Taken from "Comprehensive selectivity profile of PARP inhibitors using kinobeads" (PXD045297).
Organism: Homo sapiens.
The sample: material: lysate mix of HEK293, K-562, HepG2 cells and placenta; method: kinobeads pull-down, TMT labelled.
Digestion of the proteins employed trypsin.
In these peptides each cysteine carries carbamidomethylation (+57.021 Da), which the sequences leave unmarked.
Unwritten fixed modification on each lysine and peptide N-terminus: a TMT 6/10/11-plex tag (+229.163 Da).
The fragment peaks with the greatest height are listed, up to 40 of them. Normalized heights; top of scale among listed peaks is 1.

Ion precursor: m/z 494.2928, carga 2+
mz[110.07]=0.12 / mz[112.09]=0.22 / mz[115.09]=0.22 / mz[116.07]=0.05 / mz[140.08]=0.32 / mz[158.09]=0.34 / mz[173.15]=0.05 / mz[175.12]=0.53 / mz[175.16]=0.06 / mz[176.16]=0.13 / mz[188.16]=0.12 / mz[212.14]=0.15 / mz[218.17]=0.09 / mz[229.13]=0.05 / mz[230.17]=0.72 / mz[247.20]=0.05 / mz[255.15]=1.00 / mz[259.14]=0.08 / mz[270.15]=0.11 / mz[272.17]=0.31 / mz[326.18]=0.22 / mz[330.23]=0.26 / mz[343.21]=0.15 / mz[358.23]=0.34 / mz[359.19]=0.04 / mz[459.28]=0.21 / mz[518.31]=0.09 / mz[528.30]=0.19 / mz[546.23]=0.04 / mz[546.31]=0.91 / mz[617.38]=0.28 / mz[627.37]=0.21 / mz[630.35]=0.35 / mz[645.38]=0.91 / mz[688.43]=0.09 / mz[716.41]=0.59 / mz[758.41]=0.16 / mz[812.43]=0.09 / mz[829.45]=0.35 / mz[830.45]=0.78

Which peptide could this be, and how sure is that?
QTSVAPR
Confidence: 0.98

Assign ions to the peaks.
112.09  imm R-NH3
158.09  y1-NH3
175.12  y1
230.17  intact tag
255.15  y2-NH3
272.17  y2
326.18  y3-NH3
330.23  a1
343.21  y3
358.23  b1
359.19  int TSVA
459.28  b2
518.31  a3
528.30  b3-H2O
546.31  b3
617.38  a4
627.37  b4-H2O
630.35  y6
645.38  b4
716.41  b5

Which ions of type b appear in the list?
b1, b2, b3, b4 and b5.

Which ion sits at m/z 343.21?
Ion: y3. m/z: 343.21. Corresponds to the last 3 residues (APR), charge 1+.

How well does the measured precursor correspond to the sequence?
Taking 494.2929 as the calculated m/z, the error equals -0.1 ppm.